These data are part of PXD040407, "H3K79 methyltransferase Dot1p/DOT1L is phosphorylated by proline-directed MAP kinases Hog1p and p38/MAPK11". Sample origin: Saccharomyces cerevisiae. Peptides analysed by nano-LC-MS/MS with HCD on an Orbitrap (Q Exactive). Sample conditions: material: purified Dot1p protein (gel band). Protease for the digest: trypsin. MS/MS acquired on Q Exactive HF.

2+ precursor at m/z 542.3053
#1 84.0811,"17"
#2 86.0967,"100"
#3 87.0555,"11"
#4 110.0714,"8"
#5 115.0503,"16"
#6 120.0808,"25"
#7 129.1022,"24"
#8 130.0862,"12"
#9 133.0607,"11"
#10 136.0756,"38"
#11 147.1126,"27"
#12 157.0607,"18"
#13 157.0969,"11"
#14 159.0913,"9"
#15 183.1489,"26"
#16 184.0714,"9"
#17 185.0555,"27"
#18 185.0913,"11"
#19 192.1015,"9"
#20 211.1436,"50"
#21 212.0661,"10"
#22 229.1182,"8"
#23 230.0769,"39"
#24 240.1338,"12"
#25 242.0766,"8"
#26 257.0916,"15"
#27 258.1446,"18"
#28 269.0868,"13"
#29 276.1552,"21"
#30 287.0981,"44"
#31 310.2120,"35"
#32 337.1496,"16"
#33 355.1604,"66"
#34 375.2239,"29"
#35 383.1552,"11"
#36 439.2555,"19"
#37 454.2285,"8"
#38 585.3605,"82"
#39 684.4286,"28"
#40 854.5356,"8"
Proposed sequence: DNGLVPLVEK - 99%
Chemical formula: C48H82N12O16 | Error: -1.0 ppm | Cleavages seen: 7 of 9 | From protein: Histone-lysine N-methyltransferase, H3 lysine-79 specific (DOT1, Q04089) | Residues: 90-99 | Species: Saccharomyces cerevisiae | Observed mass: 1082.596 Da | Order not fixed by the main ion series: D1-N2, P6-L7
What each peak is: 86.0967 Imm-L/I, 585.3605 y_5, 211.1436 int. PL, 287.0981 b_3, 230.0769 b_2, 310.2120 int. LVP, 375.2239 y_3, 684.4286 y_6, 147.1126 y_1, 183.1489 int. PL-CO, 129.1022 y_1-H2O, 276.1552 y_2, 439.2555 int. PLVE, 258.1446 y_2-H2O, 84.0811 Imm-K-NH3, 269.0868 b_3-H2O, 130.0862 y_1-NH3, 87.0555 Imm-N, 383.1552 b_4-NH3, 212.0661 b_2-H2O, 229.1182 int. VE, 854.5356 y_8